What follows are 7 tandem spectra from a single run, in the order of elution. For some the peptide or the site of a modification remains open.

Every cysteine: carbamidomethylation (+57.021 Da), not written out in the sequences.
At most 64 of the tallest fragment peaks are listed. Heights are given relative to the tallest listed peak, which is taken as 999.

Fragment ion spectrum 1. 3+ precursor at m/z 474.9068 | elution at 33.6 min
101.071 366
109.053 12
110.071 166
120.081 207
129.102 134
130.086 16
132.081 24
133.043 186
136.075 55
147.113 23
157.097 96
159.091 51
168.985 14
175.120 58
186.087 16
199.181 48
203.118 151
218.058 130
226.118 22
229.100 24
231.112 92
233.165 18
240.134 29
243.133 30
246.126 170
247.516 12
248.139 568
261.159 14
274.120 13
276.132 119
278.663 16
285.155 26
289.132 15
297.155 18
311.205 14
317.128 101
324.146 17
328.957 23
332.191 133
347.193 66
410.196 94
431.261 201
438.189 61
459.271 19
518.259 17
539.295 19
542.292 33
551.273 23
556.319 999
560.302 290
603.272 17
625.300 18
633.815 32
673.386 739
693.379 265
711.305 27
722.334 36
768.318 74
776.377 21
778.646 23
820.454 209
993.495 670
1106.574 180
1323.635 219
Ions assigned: 556.319 y5 | 993.495 y9 | 693.379 y6 | 1323.635 y12 | 133.043 imm(C(cam)) | 1106.574 y10 | 246.126 internal CI-CO | 110.071 imm(H) | 129.102 a2 | 218.058 internal GC | 317.128 b3 | 157.097 b2 | 347.193 y6(2+) | 438.189 internal GGWH | 175.120 y1 | 159.091 imm(W) | 633.815 y11(2+) | 285.155 internal ANV | 539.295 y5-NH3 | 459.271 y4 | 625.300 y11-NH3(2+) | 324.146 internal WH | 278.663 y5(2+) | 186.087 internal AN | 289.132 a3 | 274.120 internal CI
Top hit: VGCIGGWHPANVR (confidence 99%)

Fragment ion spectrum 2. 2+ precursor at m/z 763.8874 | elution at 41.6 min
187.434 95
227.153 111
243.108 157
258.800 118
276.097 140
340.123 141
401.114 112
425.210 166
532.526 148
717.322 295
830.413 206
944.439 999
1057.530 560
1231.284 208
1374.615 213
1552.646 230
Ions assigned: 944.439 y8 | 1057.530 y9 | 717.322 y6 | 830.413 y7 | 243.108 b2 | 340.123 b3-NH3
Top hit: QNNILNLGNENQR (confidence 90%)

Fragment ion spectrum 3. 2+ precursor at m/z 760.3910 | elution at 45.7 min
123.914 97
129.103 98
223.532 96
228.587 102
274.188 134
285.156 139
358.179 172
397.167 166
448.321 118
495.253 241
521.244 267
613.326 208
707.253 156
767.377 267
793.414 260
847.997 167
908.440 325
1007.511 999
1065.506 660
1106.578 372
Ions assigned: 1007.511 y11 | 1065.506 b12-NH3 | 1106.578 y12 | 908.440 y10 | 793.414 y9 | 495.253 y5 | 397.167 b4-NH3 | 285.156 b3 | 129.103 y1-H2O
Top hit: INGEVVDGAGIGGYAK (confidence 90%)

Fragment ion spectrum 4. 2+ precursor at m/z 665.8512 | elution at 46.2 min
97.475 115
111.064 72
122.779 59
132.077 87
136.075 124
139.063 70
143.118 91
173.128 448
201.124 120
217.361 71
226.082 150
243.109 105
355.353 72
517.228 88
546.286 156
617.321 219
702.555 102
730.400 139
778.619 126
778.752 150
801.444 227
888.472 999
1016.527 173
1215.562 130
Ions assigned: 888.472 y8 | 173.128 a2 | 801.444 y7 | 617.321 y5 | 1016.527 y9 | 546.286 y4 | 730.400 y6 | 201.124 b2 | 243.109 internal NQ
Top hit: SINQSALAEELR (confidence 99%)

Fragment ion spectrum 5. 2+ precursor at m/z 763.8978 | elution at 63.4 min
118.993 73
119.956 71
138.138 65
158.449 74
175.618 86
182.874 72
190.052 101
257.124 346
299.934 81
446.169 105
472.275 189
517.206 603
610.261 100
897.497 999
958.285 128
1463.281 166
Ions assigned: 897.497 y8 | 517.206 b4 | 257.124 internal QQ | 472.275 y4 | 446.169 b3 | 190.052 b1
Top hit: (ac)-M(ox)QQAIPNITPEVK (confidence 90%)

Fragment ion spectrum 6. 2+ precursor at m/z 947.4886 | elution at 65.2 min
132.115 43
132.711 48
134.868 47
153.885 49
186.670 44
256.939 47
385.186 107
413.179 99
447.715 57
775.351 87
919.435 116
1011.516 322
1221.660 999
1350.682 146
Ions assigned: 1221.660 y11 | 1011.516 y9 | 1350.682 y12 | 413.179 b4-H2O
Top hit: EPGFLEPLPADQVQPTR (confidence 60%)

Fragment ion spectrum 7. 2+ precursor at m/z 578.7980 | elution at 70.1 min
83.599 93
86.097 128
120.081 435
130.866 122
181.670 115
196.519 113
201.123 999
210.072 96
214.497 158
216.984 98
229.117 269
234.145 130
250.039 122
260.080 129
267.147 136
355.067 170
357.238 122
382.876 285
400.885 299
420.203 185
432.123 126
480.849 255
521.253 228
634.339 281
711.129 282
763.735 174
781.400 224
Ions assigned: 201.123 a2 | 120.081 imm(F) | 634.339 y6 | 229.117 b2 | 521.253 y5 | 781.400 y7 | 420.203 y4 | 234.145 y2 | 86.097 imm(L/I)
Top hit: DIFFITGESK (confidence 99%)

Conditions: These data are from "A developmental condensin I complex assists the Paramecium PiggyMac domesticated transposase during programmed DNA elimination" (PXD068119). Biological source: Paramecium tetraurelia. The peptides come from proteins digested with trypsin. Tandem mass spectra were obtained on timsTOF Pro 2.